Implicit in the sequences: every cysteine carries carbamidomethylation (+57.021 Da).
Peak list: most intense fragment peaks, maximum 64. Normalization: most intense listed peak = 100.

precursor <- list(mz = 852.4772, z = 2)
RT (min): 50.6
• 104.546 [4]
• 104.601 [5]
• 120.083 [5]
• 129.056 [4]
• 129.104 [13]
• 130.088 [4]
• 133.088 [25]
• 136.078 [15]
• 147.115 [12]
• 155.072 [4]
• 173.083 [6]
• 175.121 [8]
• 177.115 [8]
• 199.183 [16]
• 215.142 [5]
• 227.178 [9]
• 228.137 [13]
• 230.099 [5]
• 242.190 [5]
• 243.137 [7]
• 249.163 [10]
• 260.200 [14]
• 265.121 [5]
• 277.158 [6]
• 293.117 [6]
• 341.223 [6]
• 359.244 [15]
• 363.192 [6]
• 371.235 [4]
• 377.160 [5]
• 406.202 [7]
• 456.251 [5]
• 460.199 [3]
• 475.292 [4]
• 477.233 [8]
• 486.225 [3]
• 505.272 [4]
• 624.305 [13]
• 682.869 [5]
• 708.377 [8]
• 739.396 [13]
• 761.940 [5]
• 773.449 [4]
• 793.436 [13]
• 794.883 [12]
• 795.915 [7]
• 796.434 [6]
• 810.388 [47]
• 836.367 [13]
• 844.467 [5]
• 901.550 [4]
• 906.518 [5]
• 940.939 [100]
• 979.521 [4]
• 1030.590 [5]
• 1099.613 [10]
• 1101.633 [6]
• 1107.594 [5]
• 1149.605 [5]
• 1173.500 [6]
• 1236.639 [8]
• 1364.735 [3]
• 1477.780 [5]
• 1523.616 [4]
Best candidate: IINDFAEKAEALEIK, 0.99
Chemical formula: C77H126N18O25 | Theoretical neutral mass: 1702.9142 Da | Matched intensity: 21% | Bond coverage: 9 of 14 | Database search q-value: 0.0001 | Protein match: Large ribosomal subunit protein uL10 (rplJ, A0AAW9JVB0) | Location: 96-110 | Protein's organism: Carnobacterium maltaromaticum | Observed mass: 1702.940 Da | Order not shown by the fragments: A9-E13
What each peak is: 120.083 -> immonium F, 129.104 -> y(1)-H2O, 130.088 -> y(1)-NH3, 147.115 -> y(1), 199.183 -> a(2), 227.178 -> b(2), 242.190 -> y(2)-H2O, 260.200 -> y(2), 341.223 -> b(3), 371.235 -> y(3)-H2O, 456.251 -> b(4), 739.396 -> y(13) 2+, 773.449 -> y(7), 901.550 -> y(8), 1030.590 -> y(9), 1101.633 -> y(10), 1477.780 -> y(13)

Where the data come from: Peptides were generated by digestion with trypsin. The spectra come from Q Exactive HF-X, and fragmentation was by HCD.